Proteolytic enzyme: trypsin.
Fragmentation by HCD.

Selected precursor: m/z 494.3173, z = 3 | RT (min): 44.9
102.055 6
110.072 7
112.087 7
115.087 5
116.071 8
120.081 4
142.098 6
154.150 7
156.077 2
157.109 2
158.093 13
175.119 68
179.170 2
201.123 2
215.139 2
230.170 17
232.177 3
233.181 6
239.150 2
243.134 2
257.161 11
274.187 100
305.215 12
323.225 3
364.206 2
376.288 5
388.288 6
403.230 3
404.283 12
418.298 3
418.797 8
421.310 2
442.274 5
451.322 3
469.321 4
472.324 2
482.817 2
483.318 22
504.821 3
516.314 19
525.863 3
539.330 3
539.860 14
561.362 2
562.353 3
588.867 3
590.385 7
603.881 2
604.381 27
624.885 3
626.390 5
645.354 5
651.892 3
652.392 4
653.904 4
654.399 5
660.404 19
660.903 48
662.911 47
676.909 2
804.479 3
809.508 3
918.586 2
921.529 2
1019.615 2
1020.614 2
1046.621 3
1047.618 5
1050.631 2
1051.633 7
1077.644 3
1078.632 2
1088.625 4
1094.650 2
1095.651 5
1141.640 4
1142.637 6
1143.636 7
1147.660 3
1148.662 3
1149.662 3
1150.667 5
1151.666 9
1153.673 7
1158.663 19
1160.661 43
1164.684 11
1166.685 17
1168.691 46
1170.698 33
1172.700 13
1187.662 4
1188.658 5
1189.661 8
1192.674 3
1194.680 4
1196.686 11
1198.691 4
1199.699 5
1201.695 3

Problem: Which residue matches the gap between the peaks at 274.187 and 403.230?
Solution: With a residue mass of 129.043, glutamate (E) matches the gap of 129.043.

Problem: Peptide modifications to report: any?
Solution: Yes. Present: a TMTpro tag on the N-terminus and a TMTpro tag on K2.

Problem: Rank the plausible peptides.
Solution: {"[+304.2071]-VK[+304.2071]ELEVR": "99%"}

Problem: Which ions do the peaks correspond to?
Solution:
y1 175.119
y2 274.187
y3 403.230
y4 516.314
y5 645.354
y6^2+ 539.330
b1 404.283
b2^2+ 418.797
b3^2+ 483.318
b4^2+ 539.860
b5^2+ 604.381
y1-H2O 157.109
y1-NH3 158.093
y2-NH3 257.161
a1 376.288
int. K[+304.2071]ELE 804.479
imm(E) 102.055
imm(R-NH3) 112.087
whole tag 305.215

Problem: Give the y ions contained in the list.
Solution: y1, y2, y3, y4, y5 and y6.

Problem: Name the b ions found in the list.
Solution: b1, b2, b3, b4 and b5.

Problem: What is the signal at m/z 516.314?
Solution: At m/z 516.314 the ion is y4, which denotes the last 4 residues (LEVR), charge 1+.